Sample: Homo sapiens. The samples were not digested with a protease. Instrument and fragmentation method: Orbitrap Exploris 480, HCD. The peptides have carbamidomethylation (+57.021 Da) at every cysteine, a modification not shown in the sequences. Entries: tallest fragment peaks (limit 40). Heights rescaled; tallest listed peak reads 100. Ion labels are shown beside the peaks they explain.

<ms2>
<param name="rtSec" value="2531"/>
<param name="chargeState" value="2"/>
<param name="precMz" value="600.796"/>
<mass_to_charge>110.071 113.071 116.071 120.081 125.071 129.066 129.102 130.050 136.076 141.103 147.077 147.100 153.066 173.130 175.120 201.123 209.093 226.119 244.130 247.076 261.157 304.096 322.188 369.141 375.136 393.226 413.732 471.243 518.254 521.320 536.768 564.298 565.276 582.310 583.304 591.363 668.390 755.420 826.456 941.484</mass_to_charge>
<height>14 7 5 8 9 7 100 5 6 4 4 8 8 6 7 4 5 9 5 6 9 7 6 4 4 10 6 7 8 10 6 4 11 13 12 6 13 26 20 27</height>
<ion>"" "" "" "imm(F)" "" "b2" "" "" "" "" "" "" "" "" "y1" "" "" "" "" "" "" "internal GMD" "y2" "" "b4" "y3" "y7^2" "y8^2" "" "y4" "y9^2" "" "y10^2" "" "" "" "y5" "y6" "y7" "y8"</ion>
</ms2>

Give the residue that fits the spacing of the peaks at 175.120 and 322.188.
Subtraction gives 147.068, which matches the residue mass of phenylalanine (F) (147.068).

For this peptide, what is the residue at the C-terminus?
Residue: arginine (R).

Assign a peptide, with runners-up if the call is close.
  AGMDASFKAFR | secure

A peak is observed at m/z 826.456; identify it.
The signal at m/z 826.456 corresponds to y7, namely the last 7 residues (ASFKAFR), charge 1+.

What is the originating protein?
WD repeat-containing protein 70 (WDR70, Q9NW82), residues 212 to 222.